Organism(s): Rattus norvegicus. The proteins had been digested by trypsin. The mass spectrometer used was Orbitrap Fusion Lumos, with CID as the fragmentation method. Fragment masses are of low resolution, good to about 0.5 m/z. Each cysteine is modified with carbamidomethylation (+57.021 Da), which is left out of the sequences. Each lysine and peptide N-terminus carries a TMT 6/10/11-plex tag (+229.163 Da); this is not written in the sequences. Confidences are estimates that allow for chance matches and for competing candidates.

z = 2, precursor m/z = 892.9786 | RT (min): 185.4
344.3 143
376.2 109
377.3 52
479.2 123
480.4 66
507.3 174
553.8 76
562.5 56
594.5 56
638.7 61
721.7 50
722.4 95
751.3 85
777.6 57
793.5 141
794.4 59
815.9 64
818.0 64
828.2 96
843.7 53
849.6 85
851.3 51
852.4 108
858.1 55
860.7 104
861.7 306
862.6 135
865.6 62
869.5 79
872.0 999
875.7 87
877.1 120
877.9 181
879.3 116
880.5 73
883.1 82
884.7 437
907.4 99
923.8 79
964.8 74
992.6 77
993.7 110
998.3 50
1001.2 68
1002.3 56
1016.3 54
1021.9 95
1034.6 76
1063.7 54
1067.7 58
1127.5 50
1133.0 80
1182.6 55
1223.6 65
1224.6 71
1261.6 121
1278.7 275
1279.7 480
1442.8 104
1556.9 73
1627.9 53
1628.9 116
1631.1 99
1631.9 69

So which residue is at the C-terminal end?
Lysine (K).

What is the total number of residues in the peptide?
Peptide length = 10 residues.

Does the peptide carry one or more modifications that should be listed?
No modifications to list.

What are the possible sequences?
1. NYPFQIACWK [99%]

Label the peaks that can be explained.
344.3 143 b1
376.2 109 y1
377.3 52 ?
479.2 123 a2
480.4 66 ?
507.3 174 b2
553.8 76 ?
562.5 56 y2
594.5 56 ?
638.7 61 ?
721.7 50 ?
722.4 95 y3
751.3 85 b4
777.6 57 ?
793.5 141 y4
794.4 59 y4 13C
815.9 64 ?
818.0 64 ?
828.2 96 ?
843.7 53 ?
849.6 85 ?
851.3 51 ?
852.4 108 ?
858.1 55 ?
860.7 104 ?
861.7 306 ?
862.6 135 ?
865.6 62 ?
869.5 79 ?
872.0 999 ?
875.7 87 ?
877.1 120 ?
877.9 181 ?
879.3 116 ?
880.5 73 ?
883.1 82 ?
884.7 437 ?
907.4 99 ?
923.8 79 ?
964.8 74 ?
992.6 77 b6
993.7 110 ?
998.3 50 ?
1001.2 68 ?
1002.3 56 ?
1016.3 54 ?
1021.9 95 ?
1034.6 76 y6
1063.7 54 b7
1067.7 58 ?
1127.5 50 ?
1133.0 80 ?
1182.6 55 ?
1223.6 65 b8
1224.6 71 ?
1261.6 121 ?
1278.7 275 y8
1279.7 480 ?
1442.8 104 ?
1556.9 73 ?
1627.9 53 ?
1628.9 116 ?
1631.1 99 ?
1631.9 69 ?

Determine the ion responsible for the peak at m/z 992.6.
The ion b6 accounts for m/z 992.6: the first 6 residues (NYPFQI), charge 1+.